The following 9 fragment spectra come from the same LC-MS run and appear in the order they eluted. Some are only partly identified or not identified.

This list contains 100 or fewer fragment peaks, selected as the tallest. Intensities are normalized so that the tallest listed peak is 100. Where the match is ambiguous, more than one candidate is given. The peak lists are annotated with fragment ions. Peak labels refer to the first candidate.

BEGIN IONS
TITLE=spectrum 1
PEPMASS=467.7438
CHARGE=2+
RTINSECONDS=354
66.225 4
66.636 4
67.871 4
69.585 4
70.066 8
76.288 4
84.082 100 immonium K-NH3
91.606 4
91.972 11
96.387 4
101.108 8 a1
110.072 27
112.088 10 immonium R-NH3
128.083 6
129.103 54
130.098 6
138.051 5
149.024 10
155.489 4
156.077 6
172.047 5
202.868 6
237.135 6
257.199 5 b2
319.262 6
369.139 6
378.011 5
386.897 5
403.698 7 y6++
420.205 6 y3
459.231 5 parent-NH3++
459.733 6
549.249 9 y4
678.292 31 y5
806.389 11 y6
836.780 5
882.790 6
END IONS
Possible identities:
1. KKEEMNR, probability 98%
Modified residues: none
Explained intensity: 46%
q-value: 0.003
From protein: DnaJ homolog subfamily C member 2 (DNAJC2, Q99543)

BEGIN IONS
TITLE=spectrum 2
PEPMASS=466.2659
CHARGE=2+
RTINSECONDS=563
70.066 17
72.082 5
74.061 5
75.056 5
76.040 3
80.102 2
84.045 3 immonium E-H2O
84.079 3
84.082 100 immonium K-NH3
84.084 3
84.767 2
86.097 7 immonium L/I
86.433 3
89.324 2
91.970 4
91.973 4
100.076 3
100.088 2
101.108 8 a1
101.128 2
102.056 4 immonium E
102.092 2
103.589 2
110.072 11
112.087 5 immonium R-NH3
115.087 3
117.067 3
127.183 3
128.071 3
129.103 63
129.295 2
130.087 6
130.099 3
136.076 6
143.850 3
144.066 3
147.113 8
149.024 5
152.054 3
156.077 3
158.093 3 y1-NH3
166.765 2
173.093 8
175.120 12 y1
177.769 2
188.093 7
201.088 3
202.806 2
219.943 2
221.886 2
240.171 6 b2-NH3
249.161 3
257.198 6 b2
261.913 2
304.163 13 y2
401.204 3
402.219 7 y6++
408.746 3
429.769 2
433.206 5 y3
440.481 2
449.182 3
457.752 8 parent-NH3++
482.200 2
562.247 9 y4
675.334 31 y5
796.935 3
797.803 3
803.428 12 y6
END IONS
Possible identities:
1. KKLEEER, probability 90%
2. KKIEEER, probability 5%
The sequence fits with Ile and with Leu.
Modified residues: none
Explained intensity: 49%
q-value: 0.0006

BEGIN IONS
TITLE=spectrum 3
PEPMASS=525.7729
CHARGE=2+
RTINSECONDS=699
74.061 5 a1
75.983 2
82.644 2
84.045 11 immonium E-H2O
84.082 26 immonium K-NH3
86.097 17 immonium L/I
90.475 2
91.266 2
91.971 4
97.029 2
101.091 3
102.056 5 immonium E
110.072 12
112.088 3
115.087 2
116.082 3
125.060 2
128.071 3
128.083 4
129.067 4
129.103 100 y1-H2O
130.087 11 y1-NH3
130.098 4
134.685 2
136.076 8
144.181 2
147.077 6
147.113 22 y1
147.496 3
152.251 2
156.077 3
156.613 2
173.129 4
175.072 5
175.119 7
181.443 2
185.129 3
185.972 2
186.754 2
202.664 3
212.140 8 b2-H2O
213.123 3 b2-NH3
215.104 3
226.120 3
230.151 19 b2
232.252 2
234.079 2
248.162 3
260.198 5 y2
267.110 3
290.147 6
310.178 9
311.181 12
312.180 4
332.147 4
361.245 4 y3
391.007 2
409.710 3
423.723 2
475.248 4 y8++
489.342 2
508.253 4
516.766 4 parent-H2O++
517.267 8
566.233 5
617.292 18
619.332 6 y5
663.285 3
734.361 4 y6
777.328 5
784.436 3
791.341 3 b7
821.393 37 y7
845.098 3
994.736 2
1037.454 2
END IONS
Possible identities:
1. TKSDEETLK, probability 99%
Modified residues: none
Explained intensity: 57%
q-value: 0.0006
From protein: Replication factor C subunit 1 (RFC1, P35251)

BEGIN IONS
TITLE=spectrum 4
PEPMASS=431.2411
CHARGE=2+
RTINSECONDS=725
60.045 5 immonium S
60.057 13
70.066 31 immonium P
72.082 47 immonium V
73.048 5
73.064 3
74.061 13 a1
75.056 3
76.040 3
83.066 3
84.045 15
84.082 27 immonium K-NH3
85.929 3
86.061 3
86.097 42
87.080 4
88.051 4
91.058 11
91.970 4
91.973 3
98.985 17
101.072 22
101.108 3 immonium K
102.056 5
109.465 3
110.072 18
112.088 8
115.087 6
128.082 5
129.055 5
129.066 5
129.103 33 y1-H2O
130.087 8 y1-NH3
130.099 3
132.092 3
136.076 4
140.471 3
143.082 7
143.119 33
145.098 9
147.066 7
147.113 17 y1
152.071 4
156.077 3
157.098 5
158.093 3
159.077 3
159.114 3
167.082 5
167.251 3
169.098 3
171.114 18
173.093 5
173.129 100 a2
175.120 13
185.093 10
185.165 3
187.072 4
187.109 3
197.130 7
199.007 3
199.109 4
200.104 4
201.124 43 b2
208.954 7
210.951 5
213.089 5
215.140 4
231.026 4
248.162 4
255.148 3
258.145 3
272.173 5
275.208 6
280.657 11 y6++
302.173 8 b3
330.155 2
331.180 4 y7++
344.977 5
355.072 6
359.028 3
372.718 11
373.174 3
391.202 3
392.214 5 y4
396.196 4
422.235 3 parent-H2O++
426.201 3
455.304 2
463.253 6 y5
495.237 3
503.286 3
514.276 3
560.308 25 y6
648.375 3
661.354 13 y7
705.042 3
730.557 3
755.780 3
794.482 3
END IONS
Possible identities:
1. TVTPASSAK, probability 98%
Modified residues: none
Explained intensity: 45%
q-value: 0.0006
From protein: Dihydropyrimidinase-related protein 2 (DPYSL2, Q16555)

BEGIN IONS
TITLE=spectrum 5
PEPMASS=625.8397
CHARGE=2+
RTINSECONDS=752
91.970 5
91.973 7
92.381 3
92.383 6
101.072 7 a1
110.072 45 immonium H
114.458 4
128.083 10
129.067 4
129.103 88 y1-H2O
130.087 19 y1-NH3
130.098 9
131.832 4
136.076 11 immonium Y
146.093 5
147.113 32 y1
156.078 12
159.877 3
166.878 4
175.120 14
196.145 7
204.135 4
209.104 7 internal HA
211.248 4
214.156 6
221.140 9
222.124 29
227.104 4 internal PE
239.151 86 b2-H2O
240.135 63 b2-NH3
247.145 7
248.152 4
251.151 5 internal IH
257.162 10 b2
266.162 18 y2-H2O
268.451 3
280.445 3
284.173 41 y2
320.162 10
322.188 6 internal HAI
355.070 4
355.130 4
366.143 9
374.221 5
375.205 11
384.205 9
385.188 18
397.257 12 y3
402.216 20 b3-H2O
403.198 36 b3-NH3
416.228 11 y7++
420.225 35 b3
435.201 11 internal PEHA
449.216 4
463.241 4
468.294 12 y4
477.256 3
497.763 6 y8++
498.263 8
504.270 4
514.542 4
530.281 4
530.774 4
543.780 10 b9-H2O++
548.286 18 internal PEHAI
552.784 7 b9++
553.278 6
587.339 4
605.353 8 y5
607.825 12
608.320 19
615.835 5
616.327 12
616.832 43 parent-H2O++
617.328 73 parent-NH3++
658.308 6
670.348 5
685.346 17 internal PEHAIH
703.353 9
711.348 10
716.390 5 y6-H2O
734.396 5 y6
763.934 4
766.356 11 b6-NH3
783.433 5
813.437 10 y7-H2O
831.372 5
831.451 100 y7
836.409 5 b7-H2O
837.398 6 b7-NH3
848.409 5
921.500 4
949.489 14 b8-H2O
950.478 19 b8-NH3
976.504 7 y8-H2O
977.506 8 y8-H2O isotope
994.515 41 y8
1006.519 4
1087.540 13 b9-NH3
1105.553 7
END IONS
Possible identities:
1. QKYPEHAIHK, probability 99%
Modified residues: none
Explained intensity: 72%
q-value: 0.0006
From protein: DNA replication licensing factor MCM5 (MCM5, P33992)

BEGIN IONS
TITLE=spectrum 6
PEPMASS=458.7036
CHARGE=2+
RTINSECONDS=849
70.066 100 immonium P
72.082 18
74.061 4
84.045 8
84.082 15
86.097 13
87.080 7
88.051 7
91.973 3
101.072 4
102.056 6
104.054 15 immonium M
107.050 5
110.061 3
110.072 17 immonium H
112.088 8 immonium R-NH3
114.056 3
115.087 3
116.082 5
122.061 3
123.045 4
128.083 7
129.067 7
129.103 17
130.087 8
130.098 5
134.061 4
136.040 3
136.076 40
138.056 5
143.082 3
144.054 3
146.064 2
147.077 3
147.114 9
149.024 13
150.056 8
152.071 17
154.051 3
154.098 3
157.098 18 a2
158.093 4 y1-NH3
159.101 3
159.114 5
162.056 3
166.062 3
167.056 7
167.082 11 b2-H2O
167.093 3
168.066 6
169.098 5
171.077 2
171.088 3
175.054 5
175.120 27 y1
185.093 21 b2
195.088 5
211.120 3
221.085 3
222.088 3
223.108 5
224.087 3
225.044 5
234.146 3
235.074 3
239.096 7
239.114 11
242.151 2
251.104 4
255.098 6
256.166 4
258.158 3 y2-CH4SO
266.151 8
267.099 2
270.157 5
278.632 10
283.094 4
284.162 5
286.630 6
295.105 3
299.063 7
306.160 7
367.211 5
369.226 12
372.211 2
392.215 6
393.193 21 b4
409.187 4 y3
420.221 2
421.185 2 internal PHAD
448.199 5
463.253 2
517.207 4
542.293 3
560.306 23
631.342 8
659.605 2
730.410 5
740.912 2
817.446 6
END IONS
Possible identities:
1. SPHADSM[Oxidation]R, probability 70%
2. SPH[Oxidation]ADSMR, probability 15%
Localization is not certain.
From protein: Ras-specific guanine nucleotide-releasing factor 1 (RASGRF1, Q13972)

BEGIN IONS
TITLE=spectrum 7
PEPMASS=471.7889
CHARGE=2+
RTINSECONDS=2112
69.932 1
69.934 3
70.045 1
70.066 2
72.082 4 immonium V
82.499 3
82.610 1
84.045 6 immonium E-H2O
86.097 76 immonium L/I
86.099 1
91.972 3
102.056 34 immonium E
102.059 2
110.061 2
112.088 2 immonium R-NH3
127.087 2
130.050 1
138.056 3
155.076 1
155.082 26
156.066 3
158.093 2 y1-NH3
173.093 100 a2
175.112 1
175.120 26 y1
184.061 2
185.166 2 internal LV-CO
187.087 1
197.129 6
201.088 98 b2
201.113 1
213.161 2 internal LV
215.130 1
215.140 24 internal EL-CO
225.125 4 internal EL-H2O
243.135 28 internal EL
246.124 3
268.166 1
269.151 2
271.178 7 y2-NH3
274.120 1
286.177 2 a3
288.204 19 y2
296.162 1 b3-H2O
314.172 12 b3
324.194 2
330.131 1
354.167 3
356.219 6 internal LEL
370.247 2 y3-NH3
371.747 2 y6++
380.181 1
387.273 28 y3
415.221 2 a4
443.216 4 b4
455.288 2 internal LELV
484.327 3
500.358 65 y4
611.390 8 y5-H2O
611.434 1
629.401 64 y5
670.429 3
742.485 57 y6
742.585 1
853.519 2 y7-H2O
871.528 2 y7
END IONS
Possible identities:
1. AELELVLR, probability 99%
Modified residues: none
Explained intensity: 89%
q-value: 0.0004
From protein: UV-stimulated scaffold protein A (UVSSA, Q2YD98)

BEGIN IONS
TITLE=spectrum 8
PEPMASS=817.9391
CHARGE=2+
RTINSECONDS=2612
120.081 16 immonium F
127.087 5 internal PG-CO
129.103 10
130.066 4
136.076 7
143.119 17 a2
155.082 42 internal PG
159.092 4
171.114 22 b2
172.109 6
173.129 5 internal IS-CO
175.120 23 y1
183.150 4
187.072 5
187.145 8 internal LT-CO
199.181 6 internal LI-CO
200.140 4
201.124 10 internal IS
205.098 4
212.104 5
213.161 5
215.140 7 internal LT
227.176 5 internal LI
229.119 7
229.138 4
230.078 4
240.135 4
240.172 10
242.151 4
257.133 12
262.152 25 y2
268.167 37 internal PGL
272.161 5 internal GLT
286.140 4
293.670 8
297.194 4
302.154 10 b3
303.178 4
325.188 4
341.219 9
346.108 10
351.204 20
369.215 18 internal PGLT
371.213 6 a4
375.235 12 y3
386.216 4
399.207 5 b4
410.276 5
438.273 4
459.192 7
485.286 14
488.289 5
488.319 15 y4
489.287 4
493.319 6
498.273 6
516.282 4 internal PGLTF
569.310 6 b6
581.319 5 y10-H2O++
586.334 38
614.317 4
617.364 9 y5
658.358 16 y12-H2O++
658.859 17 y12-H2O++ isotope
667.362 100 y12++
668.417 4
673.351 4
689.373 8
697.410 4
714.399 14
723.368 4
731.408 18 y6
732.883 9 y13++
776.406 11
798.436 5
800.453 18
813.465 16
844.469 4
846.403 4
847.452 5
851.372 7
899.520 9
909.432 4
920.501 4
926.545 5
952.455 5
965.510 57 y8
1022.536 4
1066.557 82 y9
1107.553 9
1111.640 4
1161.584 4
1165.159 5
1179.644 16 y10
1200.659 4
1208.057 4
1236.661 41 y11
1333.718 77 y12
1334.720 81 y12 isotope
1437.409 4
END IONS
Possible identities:
1. GLMPGLTFSNELISR, probability 99%
Modified residues: none
Explained intensity: 66%
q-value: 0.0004

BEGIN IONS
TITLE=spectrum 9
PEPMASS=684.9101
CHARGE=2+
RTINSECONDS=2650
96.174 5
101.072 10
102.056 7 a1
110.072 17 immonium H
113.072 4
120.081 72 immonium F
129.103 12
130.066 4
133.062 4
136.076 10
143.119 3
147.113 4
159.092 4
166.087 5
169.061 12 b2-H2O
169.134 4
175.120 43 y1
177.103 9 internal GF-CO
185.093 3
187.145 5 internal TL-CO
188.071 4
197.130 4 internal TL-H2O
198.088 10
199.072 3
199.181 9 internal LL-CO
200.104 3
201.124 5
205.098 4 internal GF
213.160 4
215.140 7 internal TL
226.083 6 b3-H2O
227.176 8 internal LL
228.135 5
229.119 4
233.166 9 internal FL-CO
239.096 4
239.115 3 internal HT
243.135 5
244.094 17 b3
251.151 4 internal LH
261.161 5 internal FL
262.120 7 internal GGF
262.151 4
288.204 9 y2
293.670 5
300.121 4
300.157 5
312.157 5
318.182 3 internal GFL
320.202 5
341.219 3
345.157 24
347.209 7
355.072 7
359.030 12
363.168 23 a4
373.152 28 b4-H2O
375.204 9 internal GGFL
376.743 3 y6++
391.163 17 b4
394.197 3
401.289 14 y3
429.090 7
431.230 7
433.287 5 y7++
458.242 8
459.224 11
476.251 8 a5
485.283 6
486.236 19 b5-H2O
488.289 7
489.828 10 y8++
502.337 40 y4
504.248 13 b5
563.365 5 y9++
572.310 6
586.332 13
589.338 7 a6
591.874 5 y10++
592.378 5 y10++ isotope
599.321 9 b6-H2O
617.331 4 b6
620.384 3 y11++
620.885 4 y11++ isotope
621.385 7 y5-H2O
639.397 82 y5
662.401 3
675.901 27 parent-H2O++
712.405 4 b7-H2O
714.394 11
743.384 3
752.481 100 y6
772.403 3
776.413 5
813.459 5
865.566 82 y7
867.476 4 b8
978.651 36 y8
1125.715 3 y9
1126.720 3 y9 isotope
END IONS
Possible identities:
1. EGGFLLLHTLLR, probability 99%
Modified residues: none
Explained intensity: 74%
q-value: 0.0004
From protein: Fatty acid synthase (FASN, P49327)

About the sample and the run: Material from Homo sapiens was analysed. Conditions of this sample: strain: U2OS Flp-In/T-REx; material: cells, chromatin-enriched fraction; treatment: UV-C irradiation; dose: 20 J/m2; time: 1 h after UV; medium: DMEM with 10% fetal bovine serum. The peptides result from digestion with trypsin. Acquisition: HCD on Q Exactive.